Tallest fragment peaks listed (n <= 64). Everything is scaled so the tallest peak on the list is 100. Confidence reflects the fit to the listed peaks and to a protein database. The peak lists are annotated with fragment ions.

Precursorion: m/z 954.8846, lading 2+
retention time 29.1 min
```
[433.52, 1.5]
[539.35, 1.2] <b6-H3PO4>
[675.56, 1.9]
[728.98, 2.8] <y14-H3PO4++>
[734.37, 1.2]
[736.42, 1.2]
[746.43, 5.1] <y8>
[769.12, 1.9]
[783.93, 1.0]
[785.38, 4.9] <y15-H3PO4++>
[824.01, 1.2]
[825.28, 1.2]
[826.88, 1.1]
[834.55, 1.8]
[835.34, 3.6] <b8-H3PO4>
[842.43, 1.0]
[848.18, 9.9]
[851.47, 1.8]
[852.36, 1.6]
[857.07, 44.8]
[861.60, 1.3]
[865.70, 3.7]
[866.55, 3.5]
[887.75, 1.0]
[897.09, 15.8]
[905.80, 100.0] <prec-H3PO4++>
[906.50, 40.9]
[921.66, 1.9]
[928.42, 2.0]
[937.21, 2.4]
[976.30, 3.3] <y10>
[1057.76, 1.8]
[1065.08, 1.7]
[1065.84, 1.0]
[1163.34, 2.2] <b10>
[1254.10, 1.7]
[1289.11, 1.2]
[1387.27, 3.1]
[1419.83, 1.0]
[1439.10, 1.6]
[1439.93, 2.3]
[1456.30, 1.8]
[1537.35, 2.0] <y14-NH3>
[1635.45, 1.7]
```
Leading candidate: AAVLS[Phospho]DS[Phospho]EDDAGNASAKK
P(correct): 99%
Modifications: phosphorylation on S5 and phosphorylation on S7 | Calculated mass: 1907.7551 Da | Matched intensity: 43% | Precursor neutral mass: 1907.755 Da | Stretches of unproven order: A1-E8, A11-K18

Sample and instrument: The biological material was derived from Mus musculus. The sample: run type: fraction series; material: testis; extract: phosphopeptides, SCX-IMAC enrichment; fraction: 6. The peptides come from proteins digested with trypsin. MS2 spectra: CID, acquired on LTQ Orbitrap. The fragment scans are low resolution (about ±0.5 m/z).